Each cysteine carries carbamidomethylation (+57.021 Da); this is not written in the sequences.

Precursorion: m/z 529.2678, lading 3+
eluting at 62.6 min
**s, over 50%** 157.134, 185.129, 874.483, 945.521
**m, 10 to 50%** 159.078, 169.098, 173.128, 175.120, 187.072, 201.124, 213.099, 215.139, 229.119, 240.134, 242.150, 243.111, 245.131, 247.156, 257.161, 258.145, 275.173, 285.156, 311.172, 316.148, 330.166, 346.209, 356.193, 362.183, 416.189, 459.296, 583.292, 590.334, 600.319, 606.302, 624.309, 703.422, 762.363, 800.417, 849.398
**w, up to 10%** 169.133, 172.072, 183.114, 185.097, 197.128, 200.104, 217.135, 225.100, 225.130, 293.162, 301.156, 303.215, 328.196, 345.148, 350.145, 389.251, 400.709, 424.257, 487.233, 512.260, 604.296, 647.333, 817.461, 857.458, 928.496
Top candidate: (ac)-LHSPFLSDEENKK - low, 40%
Observed mass: 1584.782 Da
Fragment ions:
293.162,b2+
362.183,b3-H2O+
389.251,y3+
416.189,y7-H2O++
606.302,b5-H2O+
624.309,b5+
647.333,y5+
762.363,y6+
849.398,y7+

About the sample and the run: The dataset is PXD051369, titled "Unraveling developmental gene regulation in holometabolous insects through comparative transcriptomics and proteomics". The sample comes from Bombyx mori. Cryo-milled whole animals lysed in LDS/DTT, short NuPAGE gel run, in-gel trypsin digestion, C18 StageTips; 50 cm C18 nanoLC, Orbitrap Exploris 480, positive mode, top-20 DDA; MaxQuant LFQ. The sample: material: whole animal; time: egg, freshly laid (white); stage: egg. Proteolytic enzyme: trypsin. Recorded with HCD fragmentation (instrument: Orbitrap Exploris 480).